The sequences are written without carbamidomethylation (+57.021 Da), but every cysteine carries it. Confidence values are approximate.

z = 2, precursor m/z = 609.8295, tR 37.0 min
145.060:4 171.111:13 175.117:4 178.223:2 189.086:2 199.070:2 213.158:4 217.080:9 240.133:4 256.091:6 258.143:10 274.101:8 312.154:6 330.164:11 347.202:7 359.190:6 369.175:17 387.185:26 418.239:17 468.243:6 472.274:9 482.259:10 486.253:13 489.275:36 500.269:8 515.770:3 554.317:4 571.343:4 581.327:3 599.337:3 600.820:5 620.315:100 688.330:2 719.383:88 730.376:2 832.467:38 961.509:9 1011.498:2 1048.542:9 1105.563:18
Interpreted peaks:
- y1, 175.12
- y3, 347.20
- y4, 418.24
- y5, 489.28
- y6, 620.32
- y7, 719.38
- y8, 832.47
- y9, 961.51
- y10, 1048.54
- y11, 1105.56
- b2, 171.11
- b3, 258.14
- b4, 387.19
- b5, 500.27
- b6, 599.34
- b7, 730.38
- y10-18^2, 515.77
- b3-18, 240.13
- b4-18, 369.18
- b5-18, 482.26
- b6-18, 581.33
- a4, 359.19
- a5, 472.27
- a6, 571.34
- precursor-18^2, 600.82
- int. GS, 145.06
- int. SE-28, 189.09
- int. SE-18, 199.07
- int. LV, 213.16
- int. SE, 217.08
- int. GSE-18, 256.09
- int. GSE, 274.10
- int. SEL-18, 312.15
- int. SEL, 330.16
Rank 1: IGSELVMAATAR
Certainty: 99%
Formula: C51H91N15O17S | Monoisotopic mass: 1217.6438 Da | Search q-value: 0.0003 | Protein: Fatty acid synthase (MSMEI_4637, I7GCU8) | Organism: Mycolicibacterium smegmatis | Neutral mass: 1217.644 Da | Residues the ladder does not order: T10-A11

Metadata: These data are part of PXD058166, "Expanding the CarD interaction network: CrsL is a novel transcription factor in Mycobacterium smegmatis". Taxon: Mycolicibacterium smegmatis. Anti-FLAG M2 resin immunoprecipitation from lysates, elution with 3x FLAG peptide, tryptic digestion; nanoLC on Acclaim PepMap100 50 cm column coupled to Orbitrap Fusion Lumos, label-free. Cleavage enzyme: trypsin. Instrument and fragmentation method: Orbitrap Fusion Lumos, HCD.